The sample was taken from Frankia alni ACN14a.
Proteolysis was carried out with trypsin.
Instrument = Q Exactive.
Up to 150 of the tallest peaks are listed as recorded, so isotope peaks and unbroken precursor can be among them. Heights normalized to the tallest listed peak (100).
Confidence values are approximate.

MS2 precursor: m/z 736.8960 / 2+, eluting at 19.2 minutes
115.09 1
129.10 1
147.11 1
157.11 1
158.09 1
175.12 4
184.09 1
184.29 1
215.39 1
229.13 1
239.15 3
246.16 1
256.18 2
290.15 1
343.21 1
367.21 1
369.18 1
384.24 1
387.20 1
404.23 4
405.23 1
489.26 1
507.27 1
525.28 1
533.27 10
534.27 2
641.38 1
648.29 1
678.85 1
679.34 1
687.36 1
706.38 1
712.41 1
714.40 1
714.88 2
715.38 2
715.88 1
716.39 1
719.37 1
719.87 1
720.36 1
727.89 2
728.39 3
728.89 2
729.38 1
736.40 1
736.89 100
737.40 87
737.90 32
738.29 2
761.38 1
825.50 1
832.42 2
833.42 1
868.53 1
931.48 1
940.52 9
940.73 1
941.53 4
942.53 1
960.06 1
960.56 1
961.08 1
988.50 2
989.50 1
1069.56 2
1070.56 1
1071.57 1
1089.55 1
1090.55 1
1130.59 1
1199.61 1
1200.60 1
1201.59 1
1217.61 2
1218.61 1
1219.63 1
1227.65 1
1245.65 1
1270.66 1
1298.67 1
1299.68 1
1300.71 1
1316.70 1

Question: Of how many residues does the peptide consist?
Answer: The peptide is 14 residues long.

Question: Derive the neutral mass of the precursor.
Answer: That works out to 1471.777 Da: (m/z − 1.00728) × 2.

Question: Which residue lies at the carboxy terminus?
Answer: Residue: arginine (R).

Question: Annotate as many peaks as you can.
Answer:
y1	175.12
y2	246.16
y4	404.23
y5	533.27
y6	648.29
y7	761.38
y8	832.42
y9	931.48
y10	988.50
y11	1089.55
y12	1217.61
y13²⁺	687.36
b2	256.18
b3	384.24
b6	641.38
b7	712.41
b8	825.50
b9	940.52
b10	1069.56
b13	1298.67
y1-H2O	157.11
y1-NH3	158.09
y2-NH3	229.13
y4-NH3	387.20
y12-H2O	1199.61
y13-NH3²⁺	678.85
b2-NH3	239.15
b3-NH3	367.21
b5-NH3	525.28
p-H2O²⁺	727.89
p-NH3²⁺	728.39
p²⁺	736.89
y4 M+1	405.23
y5 M+1	534.27
p-NH3²⁺ M+1	728.89
p²⁺ M+1	737.40
p²⁺ M+2	737.90
y8 M+1	833.42
b9 M+1	941.53
b9 M+2	942.53
y10 M+1	989.50
b10 M+1	1070.56
b10 M+2	1071.57
y11 M+1	1090.55
y12 M+1	1218.61
b13 M+1	1299.68

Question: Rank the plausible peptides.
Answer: VRQTGVAIDEGTAR
Conf.: high

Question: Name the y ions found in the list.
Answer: y1, y2, y4, y5, y6, y7, y8, y9, y10, y11, y12 and y13.

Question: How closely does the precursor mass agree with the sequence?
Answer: The calculated m/z is 736.8944, so the error is +2.1 ppm.